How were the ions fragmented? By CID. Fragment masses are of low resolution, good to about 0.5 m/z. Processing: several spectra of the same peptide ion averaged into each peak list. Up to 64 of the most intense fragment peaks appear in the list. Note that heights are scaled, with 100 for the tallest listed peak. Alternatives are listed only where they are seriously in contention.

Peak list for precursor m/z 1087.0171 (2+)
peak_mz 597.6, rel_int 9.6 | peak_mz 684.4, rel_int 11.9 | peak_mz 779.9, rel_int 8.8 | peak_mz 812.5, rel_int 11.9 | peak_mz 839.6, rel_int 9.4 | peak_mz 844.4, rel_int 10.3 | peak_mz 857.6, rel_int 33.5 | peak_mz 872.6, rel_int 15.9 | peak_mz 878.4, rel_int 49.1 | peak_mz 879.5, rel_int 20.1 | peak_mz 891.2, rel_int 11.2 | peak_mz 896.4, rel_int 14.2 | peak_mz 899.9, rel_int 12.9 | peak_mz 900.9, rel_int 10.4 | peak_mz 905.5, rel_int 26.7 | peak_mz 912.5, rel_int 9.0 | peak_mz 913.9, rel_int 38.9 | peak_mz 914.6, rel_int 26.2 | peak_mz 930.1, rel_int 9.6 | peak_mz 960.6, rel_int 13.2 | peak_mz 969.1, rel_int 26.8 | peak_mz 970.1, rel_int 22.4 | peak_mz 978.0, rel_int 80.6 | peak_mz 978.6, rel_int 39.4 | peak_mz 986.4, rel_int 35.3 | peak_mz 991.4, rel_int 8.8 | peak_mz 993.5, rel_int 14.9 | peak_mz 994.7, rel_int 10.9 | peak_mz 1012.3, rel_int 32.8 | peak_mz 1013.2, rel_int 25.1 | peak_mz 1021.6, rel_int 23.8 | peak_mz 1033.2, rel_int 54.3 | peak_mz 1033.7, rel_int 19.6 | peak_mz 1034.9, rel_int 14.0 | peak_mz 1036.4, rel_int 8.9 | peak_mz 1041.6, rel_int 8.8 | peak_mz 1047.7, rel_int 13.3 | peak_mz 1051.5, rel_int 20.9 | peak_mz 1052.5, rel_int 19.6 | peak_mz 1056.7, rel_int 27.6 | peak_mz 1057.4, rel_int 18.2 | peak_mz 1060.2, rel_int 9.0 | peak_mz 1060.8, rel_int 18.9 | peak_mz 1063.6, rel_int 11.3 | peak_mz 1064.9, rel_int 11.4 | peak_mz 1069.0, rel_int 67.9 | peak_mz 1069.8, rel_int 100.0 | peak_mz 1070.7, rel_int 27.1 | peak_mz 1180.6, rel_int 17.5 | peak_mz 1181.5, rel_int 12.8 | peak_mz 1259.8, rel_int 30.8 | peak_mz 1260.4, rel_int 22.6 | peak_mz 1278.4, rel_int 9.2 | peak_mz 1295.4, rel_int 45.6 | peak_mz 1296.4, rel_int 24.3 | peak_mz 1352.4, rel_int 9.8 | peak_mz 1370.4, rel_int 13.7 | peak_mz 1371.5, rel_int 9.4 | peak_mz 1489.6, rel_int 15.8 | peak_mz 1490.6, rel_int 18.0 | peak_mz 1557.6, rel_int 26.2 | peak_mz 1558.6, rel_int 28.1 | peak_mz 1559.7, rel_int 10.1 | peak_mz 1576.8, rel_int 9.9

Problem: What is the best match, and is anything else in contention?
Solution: TTLNGEGLQHEDGHSHIQSL
Est. probability: 99%
Also possible: none close

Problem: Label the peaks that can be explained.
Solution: 684.4 y6 | 857.6 b16(2+) | 872.6 y16(2+) | 878.4 y8 | 879.5 y8 13C | 896.4 b9-H2O | 913.9 b17(2+) | 914.6 b9 | 978.0 b18(2+) | 986.4 y18(2+) | 993.5 y9 | 1051.5 b10 | 1180.6 b11 | 1181.5 b11 13C | 1259.8 y11 | 1295.4 b12 | 1296.4 b12 13C | 1352.4 b13 | 1489.6 b14 | 1490.6 b14 13C | 1557.6 y14 | 1558.6 b15-H2O | 1559.7 b15-H2O 13C | 1576.8 b15

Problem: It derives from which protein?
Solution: Pyruvate dehydrogenase E1 component (aceE, P0AFG8), residues 632 to 651.

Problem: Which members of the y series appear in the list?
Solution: y6, y8, y9, y11, y14, y16 and y18.

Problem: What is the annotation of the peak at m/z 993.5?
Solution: Peak at m/z 993.5, assigned y9: the last 9 residues (DGHSHIQSL), charge 1+.